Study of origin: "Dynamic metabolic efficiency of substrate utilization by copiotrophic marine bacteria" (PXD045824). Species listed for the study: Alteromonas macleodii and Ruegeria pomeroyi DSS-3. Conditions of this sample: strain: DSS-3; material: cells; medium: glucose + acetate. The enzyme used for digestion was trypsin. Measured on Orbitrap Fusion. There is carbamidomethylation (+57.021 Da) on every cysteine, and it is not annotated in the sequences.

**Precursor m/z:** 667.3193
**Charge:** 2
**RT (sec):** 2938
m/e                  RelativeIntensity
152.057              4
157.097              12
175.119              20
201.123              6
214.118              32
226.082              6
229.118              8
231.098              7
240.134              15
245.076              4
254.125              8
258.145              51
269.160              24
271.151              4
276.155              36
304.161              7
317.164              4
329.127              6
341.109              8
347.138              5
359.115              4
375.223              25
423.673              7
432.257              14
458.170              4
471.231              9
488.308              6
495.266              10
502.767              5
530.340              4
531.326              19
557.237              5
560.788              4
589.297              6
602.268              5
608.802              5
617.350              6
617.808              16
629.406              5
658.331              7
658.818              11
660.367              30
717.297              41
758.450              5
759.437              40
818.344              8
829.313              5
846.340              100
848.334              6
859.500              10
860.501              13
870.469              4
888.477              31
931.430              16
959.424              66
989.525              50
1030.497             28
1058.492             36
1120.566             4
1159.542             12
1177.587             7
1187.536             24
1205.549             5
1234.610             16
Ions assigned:
mz,ion
276.155,y2 +EK
375.223,y3 +V
488.308,y4 +I
617.350,y5 +E
271.151,b2 +NR
471.231,b4 +AE
602.268,b5 +M
717.297,b6 +D
846.340,b7 +E
423.673,b7++
959.424,b8 +I
1058.492,b9 +V
1187.536,b10 +E
258.145,y2-H2O
254.125,b2-NH3
829.313,b7-NH3
818.344,a7
931.430,a8
1030.497,a9
1159.542,a10
201.123,int. VE-CO
229.118,int. VE
245.076,int. DE
Peptide candidates:
1) NRAEMDEIVEK (prob. 0.90)
Modified residues: none
Calculated monoisotopic mass: 1332.6344 Da
Error: -7.7 ppm
Backbone bonds with an ion: 8 of 10
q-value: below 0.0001
Taxon: Ruegeria pomeroyi
Neutral mass: 1332.624 Da
Order not shown by the fragments: N1-R2, A3-E4
Further peaks fit a co-eluting peptide: VGGMTEVEVKER/2 at m/z 667.34, with b2 157.097, y1 175.119, b3 214.118, y2 304.161, y3 432.257, y4 531.326, y5 660.367, y6 759.437, y7 888.477, y8 989.525, y9 1120.566, y10 1177.587, y11 1234.610